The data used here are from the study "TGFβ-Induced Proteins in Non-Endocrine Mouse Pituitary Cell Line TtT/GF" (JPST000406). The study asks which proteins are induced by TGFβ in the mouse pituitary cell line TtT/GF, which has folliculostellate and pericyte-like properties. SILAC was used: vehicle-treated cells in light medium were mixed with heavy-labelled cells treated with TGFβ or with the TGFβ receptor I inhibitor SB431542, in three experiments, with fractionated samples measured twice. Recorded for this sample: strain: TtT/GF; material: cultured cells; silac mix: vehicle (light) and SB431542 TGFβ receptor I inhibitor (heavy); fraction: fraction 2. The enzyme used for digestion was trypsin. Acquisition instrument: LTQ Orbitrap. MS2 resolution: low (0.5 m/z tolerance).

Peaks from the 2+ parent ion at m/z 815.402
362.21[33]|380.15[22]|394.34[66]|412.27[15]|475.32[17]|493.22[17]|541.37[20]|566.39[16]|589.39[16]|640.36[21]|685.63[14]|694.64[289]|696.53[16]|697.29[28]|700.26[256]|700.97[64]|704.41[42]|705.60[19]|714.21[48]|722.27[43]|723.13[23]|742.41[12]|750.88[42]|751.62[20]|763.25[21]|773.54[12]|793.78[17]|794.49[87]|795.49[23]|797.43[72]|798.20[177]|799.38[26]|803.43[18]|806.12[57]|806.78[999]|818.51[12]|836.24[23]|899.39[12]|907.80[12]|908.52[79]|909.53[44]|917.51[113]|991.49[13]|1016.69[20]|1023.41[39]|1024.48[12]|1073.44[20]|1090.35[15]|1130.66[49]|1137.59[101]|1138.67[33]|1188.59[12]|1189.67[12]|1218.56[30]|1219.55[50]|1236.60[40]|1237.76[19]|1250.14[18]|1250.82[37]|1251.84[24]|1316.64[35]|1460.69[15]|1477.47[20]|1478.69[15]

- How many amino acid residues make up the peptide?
  Residue count: 15.

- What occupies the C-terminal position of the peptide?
  Lysine, written K.

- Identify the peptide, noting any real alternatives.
  ELHLNDNPMGDAGLK(+6.02) 99%

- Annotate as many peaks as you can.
  - y(4), 394.34
- y(6), 566.39
- y(7), 697.29
- y(8), 794.49
- y(9), 908.52
- y(10), 1023.41
- y(11), 1137.59
- y(13)²⁺, 694.64
- y(14)²⁺, 750.88
- b(3), 380.15
- b(6), 722.27
- b(11), 1236.60
- b(3)-H2O, 362.21
- b(6)-H2O, 704.41
- b(11)-H2O, 1218.56
- b(11)-NH3, 1219.55
- p-H2O²⁺, 806.78
- b(6)-H2O 13C, 705.60
- b(6) 13C, 723.13
- y(8) 13C, 795.49
- y(9) 13C, 909.53
- y(10) 13C, 1024.48
- y(11) 13C, 1138.67
- b(11) 13C, 1237.76

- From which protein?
  Ribonuclease inhibitor (Rnh1, Q91VI7), residues 112 to 126.

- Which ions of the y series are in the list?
  y4, y6, y7, y8, y9, y10, y11, y13 and y14.

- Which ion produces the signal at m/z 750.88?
  The m/z 750.88 peak is y(14)²⁺, meaning the last 14 residues (LHLNDNPMGDAGLK), charge 2+.

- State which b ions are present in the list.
  b3, b6 and b11.